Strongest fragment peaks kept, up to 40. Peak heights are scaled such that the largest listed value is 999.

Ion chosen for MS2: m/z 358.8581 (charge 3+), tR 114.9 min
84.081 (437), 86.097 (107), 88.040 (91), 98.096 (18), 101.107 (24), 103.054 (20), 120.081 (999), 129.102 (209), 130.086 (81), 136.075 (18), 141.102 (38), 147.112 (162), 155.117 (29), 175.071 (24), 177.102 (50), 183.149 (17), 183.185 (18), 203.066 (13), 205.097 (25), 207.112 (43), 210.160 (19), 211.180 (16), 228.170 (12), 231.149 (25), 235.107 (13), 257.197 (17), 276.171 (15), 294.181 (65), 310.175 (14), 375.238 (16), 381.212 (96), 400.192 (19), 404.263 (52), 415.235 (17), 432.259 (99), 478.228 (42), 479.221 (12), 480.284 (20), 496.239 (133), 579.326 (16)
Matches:
* KVFGFDSFK: confident, 99%
Precursor mass error: -2.0 ppm
Source protein: ATP-dependent DNA helicase Q5 (RECQL5, O94762)
Location: 22-30
Observed mass: 1073.552 Da
Stretches of unproven order: K1-V2
Marked peaks: imm. K-17 at 84.081, imm. D at 88.040, a1 at 101.107, imm. F at 120.081, y1-18 at 129.102, y1-17 at 130.086, y1 at 147.112, int(DS-28) at 175.071, int(FG-28) at 177.102, int(DS) at 203.066, int(FG) at 205.097, int(SF-28) at 207.112, b2-18 at 210.160, b2 at 228.170, int(SF) at 235.107, y2-18 at 276.171, y2 at 294.181, b3 at 375.238, y3 at 381.212, a4 at 404.263, b4-17 at 415.235, b4 at 432.259, y4-18 at 478.228, y4 at 496.239, b5 at 579.326

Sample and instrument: Derived from Homo sapiens. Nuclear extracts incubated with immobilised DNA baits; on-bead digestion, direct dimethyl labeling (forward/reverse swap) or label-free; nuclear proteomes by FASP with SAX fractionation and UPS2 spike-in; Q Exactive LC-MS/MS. Sample conditions: strain: K562; treatment: none (nuclear proteome); extract: nuclear extract, FASP digest; method: label-free, SAX fractionation; fraction: SAX pH 8. Enzyme: trypsin. Dissociation method: HCD.